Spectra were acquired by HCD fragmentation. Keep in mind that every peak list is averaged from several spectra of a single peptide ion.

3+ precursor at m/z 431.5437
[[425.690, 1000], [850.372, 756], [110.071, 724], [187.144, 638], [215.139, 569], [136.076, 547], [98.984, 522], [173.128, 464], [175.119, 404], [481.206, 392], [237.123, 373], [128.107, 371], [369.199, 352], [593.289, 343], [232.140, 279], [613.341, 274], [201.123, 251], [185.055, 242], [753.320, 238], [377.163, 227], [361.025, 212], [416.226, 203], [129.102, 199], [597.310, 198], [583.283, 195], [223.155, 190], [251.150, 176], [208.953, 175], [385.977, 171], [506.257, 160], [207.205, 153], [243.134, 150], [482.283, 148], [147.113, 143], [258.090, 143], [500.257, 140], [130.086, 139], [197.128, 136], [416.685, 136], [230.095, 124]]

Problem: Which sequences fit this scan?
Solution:
1. VTLEPC[Carbamidomethyl]SHHGR, probability 0.99

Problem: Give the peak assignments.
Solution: imm H = 110.071; a2 = 173.128; y1 = 175.119; internal TL-CO = 187.144; internal TL-H2O = 197.128; b2 = 201.123; internal TL = 215.139; internal PC[Carbamidomethyl]-CO = 230.095; y2 = 232.140; internal LE = 243.134; internal PC[Carbamidomethyl] = 258.090; y3 = 369.199; y6++ = 377.163; y7-H2O++ = 416.685; y7++ = 425.690; y8-H2O++ = 481.206; y4 = 506.257; y5 = 593.289; y6 = 753.320; y7 = 850.372

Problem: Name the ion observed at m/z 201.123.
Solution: m/z 201.123 is b2: the first 2 residues (VT), charge 1+.

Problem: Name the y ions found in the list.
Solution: y1, y2, y3, y4, y5, y6 and y7.

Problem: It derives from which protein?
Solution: Riboflavin biosynthesis protein RibD (ribD, P25539), residues 70 to 80.

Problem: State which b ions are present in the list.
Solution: b2.